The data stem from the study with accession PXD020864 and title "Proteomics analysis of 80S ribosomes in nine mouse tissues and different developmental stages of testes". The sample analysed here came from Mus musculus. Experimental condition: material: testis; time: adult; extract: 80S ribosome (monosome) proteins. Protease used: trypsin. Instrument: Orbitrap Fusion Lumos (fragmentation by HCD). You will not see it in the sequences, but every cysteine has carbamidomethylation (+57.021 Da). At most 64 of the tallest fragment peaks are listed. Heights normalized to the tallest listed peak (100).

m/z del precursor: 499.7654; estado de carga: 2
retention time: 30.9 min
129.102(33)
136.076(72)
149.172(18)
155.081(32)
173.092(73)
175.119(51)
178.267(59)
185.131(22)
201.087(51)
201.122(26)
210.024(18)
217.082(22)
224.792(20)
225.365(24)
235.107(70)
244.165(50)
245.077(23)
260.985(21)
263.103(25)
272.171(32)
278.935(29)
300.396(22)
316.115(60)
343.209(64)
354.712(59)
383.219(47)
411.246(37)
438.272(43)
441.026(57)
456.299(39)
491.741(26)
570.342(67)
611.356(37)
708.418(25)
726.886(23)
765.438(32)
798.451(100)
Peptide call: AEDLNIAPR (prob. 99%)
Modified residues: none
Molecular formula: C42H71N13O15
Precursor error: -3.0 ppm
Bonds covered: 7 of 8
From protein: 2-aminoethanethiol dioxygenase (Ado, Q6PDY2)
Protein positions: 51-59
Organism: Mus musculus
Neutral mass: 997.516 Da
Peak identities: 173.092 = a2 | 175.119 = y1 | 201.087 = b2 | 272.171 = y2 | 316.115 = b3 | 343.209 = y3 | 456.299 = y4 | 570.342 = y5 | 798.451 = y7